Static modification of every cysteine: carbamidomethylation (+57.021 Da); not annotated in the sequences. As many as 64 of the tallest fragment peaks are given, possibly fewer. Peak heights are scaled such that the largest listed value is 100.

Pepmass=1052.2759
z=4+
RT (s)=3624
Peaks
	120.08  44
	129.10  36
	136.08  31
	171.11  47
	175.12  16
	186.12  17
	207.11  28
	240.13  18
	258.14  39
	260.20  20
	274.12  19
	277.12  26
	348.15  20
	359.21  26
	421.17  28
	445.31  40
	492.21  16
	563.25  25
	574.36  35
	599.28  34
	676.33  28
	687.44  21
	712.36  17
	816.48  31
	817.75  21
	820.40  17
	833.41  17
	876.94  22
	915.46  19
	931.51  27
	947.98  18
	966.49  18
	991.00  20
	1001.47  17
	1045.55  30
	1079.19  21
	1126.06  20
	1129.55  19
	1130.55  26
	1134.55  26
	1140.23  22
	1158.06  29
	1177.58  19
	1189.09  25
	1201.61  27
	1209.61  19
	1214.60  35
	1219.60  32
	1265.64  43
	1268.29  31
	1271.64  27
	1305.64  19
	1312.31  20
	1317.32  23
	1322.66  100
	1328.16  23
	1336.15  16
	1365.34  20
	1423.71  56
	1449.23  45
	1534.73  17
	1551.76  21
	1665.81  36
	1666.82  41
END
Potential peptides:
1. IGSFEAALLAYVDRDHAPLMQEINQTGGYNDEIEGKLK (probable)
Modifications: none
Molecular formula: C185H289N49O61S
Calculated monoisotopic mass: 4205.0739 Da
Precursor error: +0.1 ppm
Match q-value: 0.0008
Precursor neutral mass: 4205.074 Da
Peak assignments: 260.20: y2, 445.31: y4, 574.36: y5, 687.44: y6, 816.48: y7, 931.51: y8, 1045.55: y9, 1265.64: y11, 1322.66: y12, 1423.71: y13, 712.36: y13++, 1551.76: y14, 1665.81: y15, 833.41: y15++, 1189.09: y21++, 1177.58: y31+++, 171.11: b2, 258.14: b3, 676.33: b7, 915.46: b17++, 1214.60: b22++, 1328.16: b24++, 129.10: y1-H2O, 1534.73: y14-NH3, 240.13: b3-H2O, 186.12: int GK, 277.12: int FE, 348.15: int FEA, 421.17: int GSFE, 599.28: int PLMQE, 120.08: imm. F, 136.08: imm. Y, 1666.82: y15 isotope

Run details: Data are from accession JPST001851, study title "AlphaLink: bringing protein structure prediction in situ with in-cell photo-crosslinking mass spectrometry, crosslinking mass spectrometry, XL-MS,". Sampled organism(s): Escherichia coli. Sample conditions: run type: fraction series; strain: K12; material: cells; treatment: photo-leucine labelling and in-cell UV crosslinking; dose: 0.75 mM photo-leucine; time: 22 h growth; medium: M9 minimal medium with 0.2% glucose; extract: membrane fraction, crosslinked peptides enriched by SCX and SEC; fraction: SCX20_SEC6. Protease for the digest: trypsin. The peptides were measured on Orbitrap Fusion Lumos.